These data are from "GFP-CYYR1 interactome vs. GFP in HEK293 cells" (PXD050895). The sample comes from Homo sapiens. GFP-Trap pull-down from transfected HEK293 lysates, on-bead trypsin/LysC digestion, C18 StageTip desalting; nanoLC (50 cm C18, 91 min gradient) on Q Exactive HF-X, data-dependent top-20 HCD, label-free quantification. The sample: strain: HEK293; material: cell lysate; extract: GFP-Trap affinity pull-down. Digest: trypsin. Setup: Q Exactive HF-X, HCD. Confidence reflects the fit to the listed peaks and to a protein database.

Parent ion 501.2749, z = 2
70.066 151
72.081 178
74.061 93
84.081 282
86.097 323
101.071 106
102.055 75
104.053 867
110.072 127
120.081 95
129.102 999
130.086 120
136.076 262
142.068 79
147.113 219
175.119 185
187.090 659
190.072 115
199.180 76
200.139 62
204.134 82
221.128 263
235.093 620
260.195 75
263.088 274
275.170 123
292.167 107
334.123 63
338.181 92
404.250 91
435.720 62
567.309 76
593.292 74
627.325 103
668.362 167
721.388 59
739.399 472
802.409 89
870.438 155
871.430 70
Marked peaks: L/I immonium 86.097, K-NH3 immonium 84.081, y1 175.119, y7 802.409, E immonium 102.055, b2 200.139
Best match: KALNAEEAR
Confidence: 90%
Formula: C41H72N14O15
Monoisotopic mass: 1000.5302 Da
Precursor error: +5.1 ppm
Explained intensity: 12%
Bonds covered: 2 of 8
Species: Homo sapiens
Precursor neutral mass: 1000.535 Da
Residues the ladder does not order: K1-A2, L3-A8